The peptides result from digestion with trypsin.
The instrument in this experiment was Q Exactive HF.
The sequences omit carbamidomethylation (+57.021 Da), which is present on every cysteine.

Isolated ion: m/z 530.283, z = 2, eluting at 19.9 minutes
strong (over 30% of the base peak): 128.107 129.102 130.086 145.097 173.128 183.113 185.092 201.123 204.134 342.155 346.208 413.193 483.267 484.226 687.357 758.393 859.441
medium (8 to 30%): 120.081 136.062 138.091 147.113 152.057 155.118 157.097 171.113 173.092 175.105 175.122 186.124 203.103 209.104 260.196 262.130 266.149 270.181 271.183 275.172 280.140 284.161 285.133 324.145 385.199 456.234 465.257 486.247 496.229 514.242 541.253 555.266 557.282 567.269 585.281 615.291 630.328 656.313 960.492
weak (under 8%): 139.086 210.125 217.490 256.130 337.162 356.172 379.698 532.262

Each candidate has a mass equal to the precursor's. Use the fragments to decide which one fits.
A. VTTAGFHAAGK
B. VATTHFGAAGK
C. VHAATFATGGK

Choose A, VTTAGFHAAGK. The matched b and y ions number 11 for A, 7 for B and 3 for C.

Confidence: very high
Labelled peaks: 147.113 y1+; 204.134 y2+; 275.172 y3+; 346.208 y4+; 483.267 y5+; 687.357 y7+; 758.393 y8+; 379.698 y8++; 859.441 y9+; 960.492 y10+; 201.123 b2+; 129.102 y1-H2O+; 130.086 y1-NH3+; 186.124 y2-H2O+; 183.113 b2-H2O+; 284.161 b3-H2O+; 173.128 a2+; 145.097 int(TA-CO); 173.092 int(TA); 185.092 int(TT-H2O); 203.103 int(TT); 209.104 int(HA); 280.140 int(HAA); 285.133 int(FH); 337.162 int(HAAG); 342.155 int(GFH); 356.172 int(FHA); 413.193 int(AGFH); 120.081 imm. F